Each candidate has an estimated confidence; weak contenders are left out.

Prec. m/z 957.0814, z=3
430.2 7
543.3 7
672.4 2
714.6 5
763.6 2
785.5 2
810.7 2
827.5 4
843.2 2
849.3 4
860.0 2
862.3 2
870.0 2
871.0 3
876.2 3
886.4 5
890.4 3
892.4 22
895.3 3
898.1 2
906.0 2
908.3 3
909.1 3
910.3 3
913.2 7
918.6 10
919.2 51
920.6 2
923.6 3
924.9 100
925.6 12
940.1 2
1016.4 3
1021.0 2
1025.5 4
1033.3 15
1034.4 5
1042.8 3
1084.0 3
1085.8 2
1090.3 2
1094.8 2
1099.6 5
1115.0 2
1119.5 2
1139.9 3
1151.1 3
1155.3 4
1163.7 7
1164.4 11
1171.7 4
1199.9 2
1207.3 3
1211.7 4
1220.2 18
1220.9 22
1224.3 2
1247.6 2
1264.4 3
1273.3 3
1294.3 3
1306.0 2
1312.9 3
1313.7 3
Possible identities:
#1 SGGM[Oxidation]LETQNVGPEEIS[Phospho]DDEIELPEGK, probability 0.90
Mods: oxidation on M4 and phosphorylation on S16
Calculated mass: 2868.2260 Da
Bonds covered: 8 of 25
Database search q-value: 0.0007
Residues whose order the peaks leave open: S1-E6, T7-Q8, N9-V10, P12-E19, P23-K26
Peak assignments: 430.2 -> y4 | 543.3 -> y5 | 672.4 -> y6 | 785.5 -> y7 | 890.4 -> y15++ | 919.2 -> y16++ | 924.9 -> precursor-H3PO4+++ | 1025.5 -> y18++ | 1033.3 -> b10 | 1034.4 -> b10 13C | 1115.0 -> b21-H3PO4++ | 1139.9 -> y20++ | 1164.4 -> b21++ | 1171.7 -> b22-H3PO4++ | 1220.2 -> b23-H3PO4++ | 1220.9 -> b22++

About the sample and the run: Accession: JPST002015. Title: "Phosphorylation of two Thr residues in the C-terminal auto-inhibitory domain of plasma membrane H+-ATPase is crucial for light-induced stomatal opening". Derived from Arabidopsis thaliana. Recorded for this sample: material: guard cell protoplasts; extract: phosphopeptides (HAMMOC enrichment). Proteins were proteolysed with trypsin. Acquisition was done on LTQ Orbitrap. Fragment m/z values are accurate only to about 0.5.